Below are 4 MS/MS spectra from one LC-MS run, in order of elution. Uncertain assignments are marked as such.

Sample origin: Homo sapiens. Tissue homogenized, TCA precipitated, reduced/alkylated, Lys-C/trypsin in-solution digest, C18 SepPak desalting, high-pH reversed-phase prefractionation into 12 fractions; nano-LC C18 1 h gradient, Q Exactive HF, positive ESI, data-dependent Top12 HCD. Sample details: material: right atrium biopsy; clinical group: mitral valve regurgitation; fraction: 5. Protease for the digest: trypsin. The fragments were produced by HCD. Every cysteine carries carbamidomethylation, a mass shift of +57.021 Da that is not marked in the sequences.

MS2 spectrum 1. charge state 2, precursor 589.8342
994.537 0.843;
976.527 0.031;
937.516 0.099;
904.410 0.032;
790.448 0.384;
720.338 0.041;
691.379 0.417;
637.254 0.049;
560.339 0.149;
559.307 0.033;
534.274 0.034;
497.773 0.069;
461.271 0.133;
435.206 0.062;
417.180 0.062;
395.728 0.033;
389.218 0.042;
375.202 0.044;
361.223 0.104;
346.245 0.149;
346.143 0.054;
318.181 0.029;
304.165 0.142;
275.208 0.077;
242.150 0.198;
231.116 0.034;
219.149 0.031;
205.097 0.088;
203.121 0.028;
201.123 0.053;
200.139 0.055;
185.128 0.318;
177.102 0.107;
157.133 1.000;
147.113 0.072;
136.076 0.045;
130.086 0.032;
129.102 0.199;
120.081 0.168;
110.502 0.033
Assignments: 120.081 -> F immonium | 129.102 -> y1-H2O+ | 130.086 -> y1-NH3+ | 147.113 -> y1+ | 157.133 -> a2+ | 177.102 -> int. GF-CO | 185.128 -> b2+ | 200.139 -> int. AK | 203.121 -> int. VM-CO | 205.097 -> int. GF | 231.116 -> int. VM | 242.150 -> b3+ | 275.208 -> y2+ | 304.165 -> int. GFV | 318.181 -> int. IGF | 346.143 -> int. MVD | 346.245 -> y3+ | 361.223 -> a4+ | 389.218 -> b4+ | 395.728 -> y7++ | 417.180 -> int. MVDA | 435.206 -> int. GFVM | 461.271 -> y4+ | 497.773 -> y9++ | 560.339 -> y5+ | 691.379 -> y6+ | 790.448 -> y7+ | 937.516 -> y8+ | 976.527 -> y9-H2O+ | 994.537 -> y9+
Best candidate: AIGFVMVDAKK
Assignment confidence: 99%
Elemental formula: C54H91N13O14S
Protein: Calsequestrin-2 (CASQ2, O14958)

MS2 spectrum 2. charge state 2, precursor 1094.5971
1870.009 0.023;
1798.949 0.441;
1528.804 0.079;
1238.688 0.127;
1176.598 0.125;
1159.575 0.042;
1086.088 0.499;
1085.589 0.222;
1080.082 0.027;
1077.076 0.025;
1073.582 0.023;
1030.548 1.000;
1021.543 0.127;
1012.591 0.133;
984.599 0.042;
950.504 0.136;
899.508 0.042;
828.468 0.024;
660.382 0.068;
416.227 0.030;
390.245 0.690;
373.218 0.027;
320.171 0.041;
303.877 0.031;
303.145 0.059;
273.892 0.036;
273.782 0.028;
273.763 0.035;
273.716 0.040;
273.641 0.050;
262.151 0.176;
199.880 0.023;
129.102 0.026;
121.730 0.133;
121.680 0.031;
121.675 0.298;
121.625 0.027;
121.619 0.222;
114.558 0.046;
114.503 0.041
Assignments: 129.102 -> y1-H2O+ | 303.145 -> b2-NH3+ | 320.171 -> b2+ | 373.218 -> y3-NH3+ | 390.245 -> y3+ | 416.227 -> b3-NH3+ | 660.382 -> b5+ | 828.468 -> b7+ | 899.508 -> b8+ | 950.504 -> y8+ | 984.599 -> a9+ | 1012.591 -> b9+ | 1021.543 -> b18++ | 1085.589 -> precursor-H2O++ | 1086.088 -> precursor-NH3++ | 1159.575 -> y10-NH3+ | 1176.598 -> y10+ | 1238.688 -> b11+ | 1528.804 -> y14+ | 1798.949 -> b16+
Best candidate: YRILNPAAIPEGQFIDSRK
Assignment confidence: 90%
Elemental formula: C99H158N28O28
Protein: Myosin-7 (MYH7, P12883)

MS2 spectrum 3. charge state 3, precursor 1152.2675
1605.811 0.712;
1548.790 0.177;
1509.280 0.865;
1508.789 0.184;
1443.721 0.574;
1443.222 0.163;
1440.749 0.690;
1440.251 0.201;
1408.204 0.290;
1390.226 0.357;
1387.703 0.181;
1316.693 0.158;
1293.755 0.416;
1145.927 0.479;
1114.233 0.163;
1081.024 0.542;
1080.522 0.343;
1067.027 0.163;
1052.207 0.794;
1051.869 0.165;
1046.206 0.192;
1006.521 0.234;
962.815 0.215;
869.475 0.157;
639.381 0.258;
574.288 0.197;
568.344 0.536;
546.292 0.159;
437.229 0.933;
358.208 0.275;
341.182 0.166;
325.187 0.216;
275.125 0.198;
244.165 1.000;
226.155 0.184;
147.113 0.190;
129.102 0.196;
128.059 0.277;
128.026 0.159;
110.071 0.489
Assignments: 110.071 -> H immonium | 129.102 -> y1-H2O+ | 147.113 -> y1+ | 226.155 -> y2-H2O+ | 244.165 -> y2+ | 325.187 -> int. LNP | 341.182 -> y3-NH3+ | 358.208 -> y3+ | 437.229 -> b3+ | 546.292 -> a4+ | 574.288 -> b4+ | 639.381 -> y12-H2O++ | 1080.522 -> b17++ | 1081.024 -> b17++ isotope
Best candidate: IWHHTFYNELRVAPEEHPVLLTEATLNPK
Assignment confidence: 60%

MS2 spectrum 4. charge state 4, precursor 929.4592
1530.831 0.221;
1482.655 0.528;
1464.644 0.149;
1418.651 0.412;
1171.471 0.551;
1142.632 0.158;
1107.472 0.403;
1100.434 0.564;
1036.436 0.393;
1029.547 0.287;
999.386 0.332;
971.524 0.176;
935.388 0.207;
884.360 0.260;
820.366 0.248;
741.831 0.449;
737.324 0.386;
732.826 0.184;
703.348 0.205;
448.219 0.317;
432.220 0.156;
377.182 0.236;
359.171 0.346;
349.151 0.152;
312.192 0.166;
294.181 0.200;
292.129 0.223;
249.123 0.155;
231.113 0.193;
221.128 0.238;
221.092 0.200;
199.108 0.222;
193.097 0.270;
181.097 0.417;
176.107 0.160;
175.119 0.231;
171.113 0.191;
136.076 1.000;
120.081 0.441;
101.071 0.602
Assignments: 101.071 -> Q immonium | 120.081 -> F immonium | 136.076 -> Y immonium | 171.113 -> int. LG | 175.119 -> y1+ | 181.097 -> int. PT-H2O | 193.097 -> int. GY-CO | 199.108 -> int. PT | 221.092 -> int. GY | 221.128 -> a2+ | 231.113 -> b2-H2O+ | 249.123 -> b2+ | 292.129 -> int. YQ | 294.181 -> int. PTL-H2O | 312.192 -> int. PTL | 349.151 -> int. GYQ | 359.171 -> b3-H2O+ | 377.182 -> b3+ | 432.220 -> y3+ | 448.219 -> b4+ | 732.826 -> y13-H2O++ | 737.324 -> y6+ | 741.831 -> y13++ | 820.366 -> y7-CH4SO+ | 884.360 -> y7+ | 935.388 -> y8-CH4SO+ | 971.524 -> b20++ | 999.386 -> y8+ | 1036.436 -> y9-CH4SO+ | 1100.434 -> y9+ | 1107.472 -> y10-CH4SO+ | 1171.471 -> y10+ | 1418.651 -> y13-CH4SO+ | 1464.644 -> y13-H2O+ | 1482.655 -> y13+ | 1530.831 -> b15+
Best candidate: FTQAGSEVSALLGRIPSAVGYQPTLATDM[+15.9949]GTM[+15.9949]QER
Assignment confidence: 90%
Elemental formula: C158H256N44O55S2
Protein: ATP synthase F(1) complex subunit beta, mitochondrial (ATP5F1B, P06576)